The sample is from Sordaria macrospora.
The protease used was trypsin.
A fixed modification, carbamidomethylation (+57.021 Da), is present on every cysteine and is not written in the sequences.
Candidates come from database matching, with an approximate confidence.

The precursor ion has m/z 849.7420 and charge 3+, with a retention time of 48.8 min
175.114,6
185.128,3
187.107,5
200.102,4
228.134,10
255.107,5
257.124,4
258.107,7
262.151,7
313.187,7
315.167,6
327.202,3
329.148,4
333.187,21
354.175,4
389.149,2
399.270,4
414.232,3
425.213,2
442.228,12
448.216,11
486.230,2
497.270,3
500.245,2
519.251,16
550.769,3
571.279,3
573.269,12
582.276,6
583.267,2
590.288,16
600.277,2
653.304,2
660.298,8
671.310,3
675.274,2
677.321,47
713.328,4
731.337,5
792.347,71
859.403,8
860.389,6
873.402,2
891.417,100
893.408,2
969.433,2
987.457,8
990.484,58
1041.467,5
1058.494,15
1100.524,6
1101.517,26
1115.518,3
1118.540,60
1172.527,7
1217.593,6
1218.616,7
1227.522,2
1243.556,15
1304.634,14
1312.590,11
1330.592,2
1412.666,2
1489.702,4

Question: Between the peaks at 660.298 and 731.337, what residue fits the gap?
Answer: The residue mass of alanine (A) is 71.037, which matches the gap of 71.039.

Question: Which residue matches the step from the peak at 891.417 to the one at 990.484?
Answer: They sit 99.067 apart, and that matches valine (V) (residue mass 99.068).

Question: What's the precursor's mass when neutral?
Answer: (m/z − 1.00728) × 3 = 2546.204 Da.

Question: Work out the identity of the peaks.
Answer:
  262.15 y2 +SR
  333.19 y3 +A
  448.22 y4 +D
  519.25 y5 +A
  590.29 y6 +A
  677.32 y7 +S
  792.35 y8 +D
  891.42 y9 +V
  990.48 y10 +V
  1118.54 y11 +Q
  1217.59 y12 +V
  1304.63 y13 +S
  1489.70 y16 +GGA
  185.13 b2 +LA
  313.19 b3 +Q
  442.23 b4 +E
  573.27 b5 +M
  660.30 b6 +S
  731.34 b7 +A
  859.40 b8 +Q
  987.46 b9 +Q
  1058.49 b10 +A
  1115.52 b11 +G
  1172.53 b12 +G
  1243.56 b13 +A
  1330.59 b14 +S
  873.40 y9-H2O
  1100.52 y11-H2O
  1101.52 y11-NH3
  550.77 y11-H2O++
  713.33 b7-H2O
  969.43 b9-H2O
  1041.47 b10-NH3
  1312.59 b14-H2O
  1412.67 b15-NH3
  414.23 a4
  187.11 int SV
  200.10 int AQ
  228.13 int VQ
  257.12 int QQ
  258.11 int QE
  315.17 int SVQ
  327.20 int VQV
  389.15 int QEM

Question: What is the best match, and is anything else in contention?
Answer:
* LAQEMSAQQAGGASVQVVDSAADASR (high)